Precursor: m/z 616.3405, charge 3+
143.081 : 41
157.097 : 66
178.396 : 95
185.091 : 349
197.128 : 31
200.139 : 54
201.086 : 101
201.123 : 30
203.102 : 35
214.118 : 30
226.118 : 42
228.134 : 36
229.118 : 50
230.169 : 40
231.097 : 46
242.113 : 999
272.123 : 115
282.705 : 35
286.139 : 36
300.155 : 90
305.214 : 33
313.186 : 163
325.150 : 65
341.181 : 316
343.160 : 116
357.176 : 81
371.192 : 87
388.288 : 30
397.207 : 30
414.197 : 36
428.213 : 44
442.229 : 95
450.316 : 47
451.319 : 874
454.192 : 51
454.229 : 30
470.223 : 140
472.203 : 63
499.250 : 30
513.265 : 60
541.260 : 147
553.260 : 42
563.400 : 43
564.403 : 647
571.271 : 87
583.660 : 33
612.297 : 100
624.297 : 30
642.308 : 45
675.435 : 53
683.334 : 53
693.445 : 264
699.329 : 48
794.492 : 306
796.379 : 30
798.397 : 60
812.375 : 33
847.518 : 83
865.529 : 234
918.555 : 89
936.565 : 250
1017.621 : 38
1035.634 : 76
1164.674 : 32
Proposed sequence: (+42.01)-AAGVEAAAEVAATEIK(+304.21) 99%
Molecular formula: C74[13C]7H136N18[15N]2O28; Theoretical neutral mass: 1846.0008 Da; Share of listed intensity explained: 85%; Bond coverage: 14 of 15; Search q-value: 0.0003; From protein: Heterogeneous nuclear ribonucleoprotein M (HNRNPM, P52272); Position in protein: 2-17; Neutral mass: 1846.000 Da; Residues the ladder does not order: A1-A2
Matched peaks: 143.081: AA internal, 157.097: a2, 185.091: b2, 201.086: EA internal, 201.123: VE-CO internal, 203.102: TE-CO internal, 214.118: a3, 228.134: AGV internal, 229.118: VE internal, 231.097: TE internal, 242.113: b3, 272.123: EAA internal, 282.705: y2++, 286.139: GVE internal, 300.155: VEA internal, 305.214: intact tag, 313.186: a4, 341.181: b4, 343.160: EAAA internal, 357.176: AGVE internal, 371.192: VEAA internal, 442.229: a5, 451.319: y1, 470.223: b5, 513.265: a6, 541.260: b6, 564.403: y2, 612.297: b7, 675.435: y3-H2O, 683.334: b8, 693.445: y3, 794.492: y4, 812.375: b9, 847.518: y5-H2O, 865.529: y5, 918.555: y6-H2O, 936.565: y6, 1017.621: y7-H2O, 1035.634: y7, 1164.674: y8

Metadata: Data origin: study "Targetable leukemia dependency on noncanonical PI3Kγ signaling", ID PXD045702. The analysed material came from Homo sapiens. Experimental condition: extract: phosphopeptide enrichment (Fe-NTA). Digestion was done with trypsin. The mass spectrometer used was Orbitrap Fusion Lumos, with HCD as the fragmentation method.